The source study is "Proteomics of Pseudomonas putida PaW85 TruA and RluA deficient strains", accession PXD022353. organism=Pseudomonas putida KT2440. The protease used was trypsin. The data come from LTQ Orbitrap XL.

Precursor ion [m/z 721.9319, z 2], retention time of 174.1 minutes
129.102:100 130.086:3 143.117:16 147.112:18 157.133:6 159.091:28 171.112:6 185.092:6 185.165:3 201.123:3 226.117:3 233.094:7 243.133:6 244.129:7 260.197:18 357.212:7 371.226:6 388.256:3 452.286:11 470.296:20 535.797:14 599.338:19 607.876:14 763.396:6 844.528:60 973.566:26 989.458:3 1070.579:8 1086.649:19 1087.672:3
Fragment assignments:
- y1 +K, 147.11
- y2 +L, 260.20
- y3 +Q, 388.26
- y7, 844.53
- y8 +E, 973.57
- y9 +L, 1086.65
- y10++ +K, 607.88
- b3 +LDK, 357.21
- b4 +L, 470.30
- b5 +E, 599.34
- y1-H2O, 129.10
- y1-NH3, 130.09
- y3-NH3, 371.23
- b4-H2O, 452.29
- a2, 201.12
- internal-LE, 243.13
- internal-DK, 244.13
Shortlist:
#1 LDKLEPFLVQLK	0.99
Mods: none
Molecular formula: C69H115N15O18
Theoretical neutral mass: 1441.8545 Da
Backbone bonds with an ion: 7 of 11
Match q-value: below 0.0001
Species: Pseudomonas putida
Order not shown by the fragments: L1-D2, P6-V9